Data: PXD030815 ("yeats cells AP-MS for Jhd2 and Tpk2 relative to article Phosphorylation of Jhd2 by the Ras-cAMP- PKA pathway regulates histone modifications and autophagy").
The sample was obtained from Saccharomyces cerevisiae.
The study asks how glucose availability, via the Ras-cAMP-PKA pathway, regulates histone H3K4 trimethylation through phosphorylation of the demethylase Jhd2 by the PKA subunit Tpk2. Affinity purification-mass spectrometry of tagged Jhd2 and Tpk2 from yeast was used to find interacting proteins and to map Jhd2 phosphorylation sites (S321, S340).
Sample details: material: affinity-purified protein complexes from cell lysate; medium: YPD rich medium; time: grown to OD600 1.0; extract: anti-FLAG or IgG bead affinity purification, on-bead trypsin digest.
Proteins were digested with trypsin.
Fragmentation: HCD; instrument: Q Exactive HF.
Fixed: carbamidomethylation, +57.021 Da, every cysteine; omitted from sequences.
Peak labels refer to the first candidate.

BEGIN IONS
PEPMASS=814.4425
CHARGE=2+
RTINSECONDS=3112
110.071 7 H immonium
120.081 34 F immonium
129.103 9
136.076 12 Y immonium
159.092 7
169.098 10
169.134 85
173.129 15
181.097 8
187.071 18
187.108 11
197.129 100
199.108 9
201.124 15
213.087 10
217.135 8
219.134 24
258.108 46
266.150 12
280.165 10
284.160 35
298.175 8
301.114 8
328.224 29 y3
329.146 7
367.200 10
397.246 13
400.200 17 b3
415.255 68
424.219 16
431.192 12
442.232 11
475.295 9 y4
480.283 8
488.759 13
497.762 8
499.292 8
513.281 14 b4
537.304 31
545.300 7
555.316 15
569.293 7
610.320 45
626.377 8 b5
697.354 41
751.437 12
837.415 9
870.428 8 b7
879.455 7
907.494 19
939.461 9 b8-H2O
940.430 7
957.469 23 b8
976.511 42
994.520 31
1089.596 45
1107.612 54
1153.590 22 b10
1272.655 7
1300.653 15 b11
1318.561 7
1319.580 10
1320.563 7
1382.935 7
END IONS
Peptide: YVHIIEDSPVFPVI
Confidence: firm
Modifications: none
Formula: C79H118N16O21
Theoretical neutral mass: 1626.8657 Da
Explained intensity: 17%
Bonds covered: 7 of 13
Cleavage: one end was not made by the enzyme